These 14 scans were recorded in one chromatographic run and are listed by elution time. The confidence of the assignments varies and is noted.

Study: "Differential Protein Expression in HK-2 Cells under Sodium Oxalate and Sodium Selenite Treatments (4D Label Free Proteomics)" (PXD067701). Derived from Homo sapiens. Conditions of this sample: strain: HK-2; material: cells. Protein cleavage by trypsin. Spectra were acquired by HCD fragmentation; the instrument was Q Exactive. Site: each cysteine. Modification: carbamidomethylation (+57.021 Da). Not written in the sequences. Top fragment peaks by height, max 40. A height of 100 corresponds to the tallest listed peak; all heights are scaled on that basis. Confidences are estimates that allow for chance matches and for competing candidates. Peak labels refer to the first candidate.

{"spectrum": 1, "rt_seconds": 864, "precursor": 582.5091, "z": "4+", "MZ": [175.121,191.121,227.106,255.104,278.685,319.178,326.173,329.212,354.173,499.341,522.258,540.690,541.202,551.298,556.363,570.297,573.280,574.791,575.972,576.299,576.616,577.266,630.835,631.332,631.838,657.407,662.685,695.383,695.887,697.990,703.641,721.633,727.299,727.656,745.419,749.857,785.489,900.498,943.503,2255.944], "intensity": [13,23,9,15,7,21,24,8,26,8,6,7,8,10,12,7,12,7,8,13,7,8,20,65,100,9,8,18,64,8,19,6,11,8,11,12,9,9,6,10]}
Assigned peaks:
175.12  y1
499.34  y4
556.36  y5
278.69  y5++
657.41  y6
329.21  y6++
900.50  y9
703.64  y19+++
191.12  a2
Proposed peptides: {"FASDDEHDEHDEN(deam)GATGPVKR": "85%", "other": "15%"}
Mods: deamidation on N13
Protein match: Lupus La protein (SSB, P05455)
Residues: 364-384
Precursor neutral mass: 2326.007 Da

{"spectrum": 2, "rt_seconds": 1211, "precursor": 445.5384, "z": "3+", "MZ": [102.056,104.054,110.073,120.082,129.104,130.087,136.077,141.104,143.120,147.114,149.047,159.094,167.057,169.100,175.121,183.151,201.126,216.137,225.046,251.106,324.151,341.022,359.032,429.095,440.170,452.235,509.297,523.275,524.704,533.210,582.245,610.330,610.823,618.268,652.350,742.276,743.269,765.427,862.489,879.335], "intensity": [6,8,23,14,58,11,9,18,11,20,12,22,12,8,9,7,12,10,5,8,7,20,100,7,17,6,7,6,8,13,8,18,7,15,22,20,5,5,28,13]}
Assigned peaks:
147.11  y1
582.25  y5
742.28  y6
879.34  y7
440.17  y7++
533.21  y8++
618.27  y10++
130.09  y1-NH3
524.70  y8-NH3++
129.10  a2
104.05  imm. M
110.07  imm. H
159.09  imm. W
Proposed peptides: {"VGIWHCGSCMK": "99%"}
Mods: only the fixed ones
Protein match: Large ribosomal subunit protein eL43 (RPL37A, P61513)
Residues: 52-62
Precursor neutral mass: 1333.593 Da
Cleavage: one end was not made by the enzyme

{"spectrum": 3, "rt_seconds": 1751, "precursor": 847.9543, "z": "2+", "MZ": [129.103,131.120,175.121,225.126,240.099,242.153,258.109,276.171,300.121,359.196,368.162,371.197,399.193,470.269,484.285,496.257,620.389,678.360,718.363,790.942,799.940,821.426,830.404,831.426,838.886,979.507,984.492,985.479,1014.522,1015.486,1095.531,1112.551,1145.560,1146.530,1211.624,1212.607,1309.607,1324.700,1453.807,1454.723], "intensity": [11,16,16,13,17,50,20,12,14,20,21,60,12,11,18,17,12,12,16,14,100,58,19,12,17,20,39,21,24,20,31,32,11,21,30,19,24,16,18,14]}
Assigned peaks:
359.20  y3
496.26  y4
821.43  y7
984.49  y8
1112.55  y9
1211.62  y10
1324.70  y11
242.15  b2
371.20  b3
484.29  b4
129.10  y1-H2O
1095.53  y9-NH3
225.13  b2-NH3
470.27  int(QELV)
Proposed peptides: {"LQELVQYPVEHPDK": "99%"}
Mods: none
Protein match: Transitional endoplasmic reticulum ATPase (VCP, P55072)
Residues: 489-502
Precursor neutral mass: 1693.894 Da
Cleavage: one end was not made by the enzyme

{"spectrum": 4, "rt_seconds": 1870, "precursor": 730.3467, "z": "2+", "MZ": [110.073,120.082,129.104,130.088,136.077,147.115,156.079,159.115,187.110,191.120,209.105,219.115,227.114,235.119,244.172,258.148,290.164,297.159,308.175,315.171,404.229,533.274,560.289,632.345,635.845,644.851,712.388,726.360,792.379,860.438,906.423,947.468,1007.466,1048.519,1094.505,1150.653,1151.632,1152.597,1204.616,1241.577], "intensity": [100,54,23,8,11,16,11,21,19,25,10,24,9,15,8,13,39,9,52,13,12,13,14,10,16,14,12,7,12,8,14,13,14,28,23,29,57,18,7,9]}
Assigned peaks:
404.23  y4
533.27  y5
632.35  y6
792.38  y7
906.42  y8
1007.47  y9
1094.51  y10
1241.58  y11
219.12  b2
191.12  a2
120.08  imm. F
Proposed peptides: {"AFFSTNCVEGTAR": "99%"}
Mods: only the fixed ones
Protein match: Sodium/potassium-transporting ATPase subunit alpha-1 (ATP1A1, P05023)
Residues: 243-255
Precursor neutral mass: 1458.679 Da
Cleavage: one end was not made by the enzyme

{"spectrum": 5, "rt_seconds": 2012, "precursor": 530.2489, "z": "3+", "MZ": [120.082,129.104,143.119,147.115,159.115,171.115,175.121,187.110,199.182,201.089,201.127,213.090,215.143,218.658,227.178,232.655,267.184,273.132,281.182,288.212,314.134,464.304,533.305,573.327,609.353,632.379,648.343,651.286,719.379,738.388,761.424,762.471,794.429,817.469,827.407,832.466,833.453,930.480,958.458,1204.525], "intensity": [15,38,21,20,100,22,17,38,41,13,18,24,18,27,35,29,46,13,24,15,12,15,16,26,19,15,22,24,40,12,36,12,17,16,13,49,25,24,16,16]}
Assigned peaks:
147.12  y1
827.41  y6
1204.53  y9
651.29  y10++
187.11  b2
129.10  y1-H2O
159.12  a2
Proposed peptides: {"SVTPDMMEEMYKK": "85%", "other": "15%"}
Mods: none
Protein match: Large ribosomal subunit protein uL18 (RPL5, P46777)
Residues: 230-242
Precursor neutral mass: 1587.725 Da
Cleavage: one end was not made by the enzyme

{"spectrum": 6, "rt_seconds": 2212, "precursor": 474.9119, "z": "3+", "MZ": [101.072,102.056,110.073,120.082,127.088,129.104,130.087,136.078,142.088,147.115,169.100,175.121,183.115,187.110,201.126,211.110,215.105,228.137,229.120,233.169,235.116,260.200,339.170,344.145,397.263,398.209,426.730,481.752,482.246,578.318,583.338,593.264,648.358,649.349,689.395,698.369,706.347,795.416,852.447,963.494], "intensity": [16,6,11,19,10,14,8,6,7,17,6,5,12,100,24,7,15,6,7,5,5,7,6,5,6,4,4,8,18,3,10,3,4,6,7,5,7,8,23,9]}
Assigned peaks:
147.12  y1
260.20  y2
397.26  y3
583.34  y4
698.37  y5
795.42  y6
398.21  y6++
852.45  y7
426.73  y7++
215.11  b2
344.15  b3
129.10  y1-H2O
130.09  y1-NH3
963.49  y8-NH3
481.75  y8-H2O++
482.25  y8-NH3++
187.11  a2
201.13  int(VE-CO)
211.11  int(VE-H2O)
228.14  int(VQ)
229.12  int(VE)
101.07  imm. Q
102.06  imm. E
110.07  imm. H
Proposed peptides: {"DVEVQGPDWHLK": "99%"}
Mods: none
Protein match: Neuroblast differentiation-associated protein AHNAK (AHNAK, Q09666)
Precursor neutral mass: 1421.714 Da
Cleavage: one end was not made by the enzyme

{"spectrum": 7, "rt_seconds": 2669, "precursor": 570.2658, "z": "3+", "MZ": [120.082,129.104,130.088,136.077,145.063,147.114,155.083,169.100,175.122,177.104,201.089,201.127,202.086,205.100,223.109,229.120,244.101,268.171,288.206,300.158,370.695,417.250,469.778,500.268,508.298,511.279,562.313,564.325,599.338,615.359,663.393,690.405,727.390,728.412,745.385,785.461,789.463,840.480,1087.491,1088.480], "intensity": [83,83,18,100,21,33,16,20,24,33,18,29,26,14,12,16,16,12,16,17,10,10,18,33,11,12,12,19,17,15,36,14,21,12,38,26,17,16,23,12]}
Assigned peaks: no assignments
Proposed peptides: none found
Precursor neutral mass: 1707.776 Da

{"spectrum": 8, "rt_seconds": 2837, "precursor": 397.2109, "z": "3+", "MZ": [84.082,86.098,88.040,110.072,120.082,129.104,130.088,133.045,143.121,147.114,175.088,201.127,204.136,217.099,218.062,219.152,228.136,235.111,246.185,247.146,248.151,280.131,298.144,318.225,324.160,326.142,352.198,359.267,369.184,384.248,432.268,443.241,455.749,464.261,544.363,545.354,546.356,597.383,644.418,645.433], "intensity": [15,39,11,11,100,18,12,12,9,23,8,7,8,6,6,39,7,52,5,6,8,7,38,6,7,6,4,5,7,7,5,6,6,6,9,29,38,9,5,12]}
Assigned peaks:
147.11  y1
246.19  y2
359.27  y3
597.38  y5
384.25  y7++
464.26  y8++
129.10  y1-H2O
130.09  y1-NH3
455.75  y8-NH3++
88.04  a1
235.11  a2
218.06  int(CG)
84.08  imm. K-NH3
86.10  imm. L/I
110.07  imm. H
120.08  imm. F
133.05  imm. C(cam)
Proposed peptides: {"DFCGLTHLVK": "90%"}
Mods: only the fixed ones
Protein match: Leucine-rich repeat-containing protein 59 (LRRC59, Q96AG4)
Residues: 57-66
Precursor neutral mass: 1188.611 Da
Cleavage: one end was not made by the enzyme

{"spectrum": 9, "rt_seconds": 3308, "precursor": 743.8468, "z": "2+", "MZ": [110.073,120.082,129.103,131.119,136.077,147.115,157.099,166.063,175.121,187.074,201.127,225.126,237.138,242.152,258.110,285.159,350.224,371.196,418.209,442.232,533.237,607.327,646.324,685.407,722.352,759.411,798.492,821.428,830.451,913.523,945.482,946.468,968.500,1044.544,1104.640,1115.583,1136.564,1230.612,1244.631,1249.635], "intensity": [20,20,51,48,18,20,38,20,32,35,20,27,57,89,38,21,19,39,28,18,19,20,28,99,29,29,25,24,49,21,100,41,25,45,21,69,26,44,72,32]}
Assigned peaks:
147.12  y1
607.33  y6
722.35  y7
821.43  y8
968.50  y9
187.07  b2
258.11  b3
129.10  y1-H2O
120.08  imm. F
Proposed peptides: {"DAATCFVDAGNAFK": "90%"}
Mods: only the fixed ones
Protein match: Alpha-soluble NSF attachment protein (NAPA, P54920)
Residues: 80-93
Precursor neutral mass: 1485.679 Da
Cleavage: one end was not made by the enzyme

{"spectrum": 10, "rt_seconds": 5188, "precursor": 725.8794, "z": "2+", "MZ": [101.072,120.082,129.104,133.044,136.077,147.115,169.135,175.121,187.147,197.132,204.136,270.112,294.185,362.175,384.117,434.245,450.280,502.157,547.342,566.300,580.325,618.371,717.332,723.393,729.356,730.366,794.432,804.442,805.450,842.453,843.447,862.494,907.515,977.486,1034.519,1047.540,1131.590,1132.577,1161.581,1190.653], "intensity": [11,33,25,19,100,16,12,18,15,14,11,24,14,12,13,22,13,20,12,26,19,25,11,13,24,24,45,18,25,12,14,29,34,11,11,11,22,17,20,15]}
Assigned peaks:
147.12  y1
204.14  y2
862.49  y7
1034.52  y9
1131.59  y10
566.30  y10++
129.10  a2
270.11  int(PGD)
136.08  imm. Y
Proposed peptides: {"VGYPGDPVYWLGK": "65%", "other": "35%"}
Precursor neutral mass: 1449.744 Da

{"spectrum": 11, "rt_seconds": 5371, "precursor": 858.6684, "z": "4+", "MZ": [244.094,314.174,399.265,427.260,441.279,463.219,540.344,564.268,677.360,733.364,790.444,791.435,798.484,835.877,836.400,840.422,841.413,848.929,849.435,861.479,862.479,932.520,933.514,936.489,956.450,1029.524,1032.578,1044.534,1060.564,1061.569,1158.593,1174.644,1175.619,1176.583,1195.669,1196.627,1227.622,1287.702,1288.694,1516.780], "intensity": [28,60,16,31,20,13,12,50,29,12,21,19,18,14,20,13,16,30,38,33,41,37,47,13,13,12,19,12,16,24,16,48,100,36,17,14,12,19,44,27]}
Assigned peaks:
936.49  y16++
1029.52  y18++
244.09  b2
Proposed peptides: {"DQMYSDGNFTDVSVVEIEANDKKPFPEDLK with an M+1 precursor": "40%", "other": "60%"}
Precursor neutral mass: 3430.644 Da (M+1 peak)

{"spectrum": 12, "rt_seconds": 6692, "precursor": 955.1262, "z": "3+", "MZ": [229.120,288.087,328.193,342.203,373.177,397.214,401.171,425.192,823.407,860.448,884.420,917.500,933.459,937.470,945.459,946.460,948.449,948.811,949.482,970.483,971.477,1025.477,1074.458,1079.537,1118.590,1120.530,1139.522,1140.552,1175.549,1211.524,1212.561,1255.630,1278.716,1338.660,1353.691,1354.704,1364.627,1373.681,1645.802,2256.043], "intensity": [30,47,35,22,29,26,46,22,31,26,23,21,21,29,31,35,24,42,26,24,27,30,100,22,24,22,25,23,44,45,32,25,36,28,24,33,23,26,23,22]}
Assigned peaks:
1074.46  y8
1211.52  y9
1139.52  y18++
288.09  b3
401.17  b4
1373.68  b13-H2O
373.18  a4
Proposed peptides: {"DGDLIATKEEFTAFLHPEEYDYMK with an M+1 precursor": "60%", "other": "40%"}
Precursor neutral mass: 2862.357 Da (M+1 peak)

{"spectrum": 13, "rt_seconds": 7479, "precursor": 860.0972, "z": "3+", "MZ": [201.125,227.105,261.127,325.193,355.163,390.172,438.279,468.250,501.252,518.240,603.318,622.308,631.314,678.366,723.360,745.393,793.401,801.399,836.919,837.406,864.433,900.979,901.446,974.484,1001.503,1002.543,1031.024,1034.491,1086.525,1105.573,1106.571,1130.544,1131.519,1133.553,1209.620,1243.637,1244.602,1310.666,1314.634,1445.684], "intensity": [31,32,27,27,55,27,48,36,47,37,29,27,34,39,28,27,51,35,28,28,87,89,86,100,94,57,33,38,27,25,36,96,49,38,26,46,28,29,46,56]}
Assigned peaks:
678.37  y6
793.40  y7
864.43  y8
1001.50  y9
501.25  y9++
1130.54  y10
1243.64  y11
622.31  y11++
1314.63  y12
1445.68  y13
723.36  y13++
801.40  y15++
836.92  y16++
974.48  y19++
1031.02  y20++
261.13  b2
390.17  b3
518.24  b4
631.31  b5
1034.49  b10
1133.55  b11
1086.53  y21-NH3++
603.32  a5
1105.57  a11
227.11  int(PE)
355.16  int(PEQ)
468.25  int(PEQL)
Proposed peptides: {"YPEQLFGAAGVMAIEHADFAGVER": "99%"}
Mods: none
Protein match: T-complex protein 1 subunit beta (CCT2, P78371)
Residues: 299-322
Precursor neutral mass: 2577.270 Da
Cleavage: one end was not made by the enzyme

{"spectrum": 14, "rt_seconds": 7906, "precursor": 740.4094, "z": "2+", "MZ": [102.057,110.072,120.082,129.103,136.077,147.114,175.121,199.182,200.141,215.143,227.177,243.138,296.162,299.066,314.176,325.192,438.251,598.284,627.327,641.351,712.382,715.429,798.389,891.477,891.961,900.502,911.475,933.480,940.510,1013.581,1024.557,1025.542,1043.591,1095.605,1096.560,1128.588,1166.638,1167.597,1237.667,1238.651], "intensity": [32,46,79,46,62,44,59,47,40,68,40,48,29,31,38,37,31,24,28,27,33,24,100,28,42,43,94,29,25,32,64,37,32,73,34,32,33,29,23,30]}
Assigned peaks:
175.12  y1
798.39  y6
911.48  y7
1024.56  y8
1095.61  y9
1166.64  y10
1237.67  y11
243.14  b2
314.18  b3
296.16  b3-H2O
102.06  a1
215.14  a2
199.18  int(LL-CO)
227.18  int(LL)
136.08  imm. Y
Proposed peptides: {"ELAAALLSIYMER": "99%"}
Mods: none
Protein match: Extended synaptotagmin-1 (ESYT1, Q9BSJ8)
Residues: 794-806
Precursor neutral mass: 1478.804 Da
Cleavage: one end was not made by the enzyme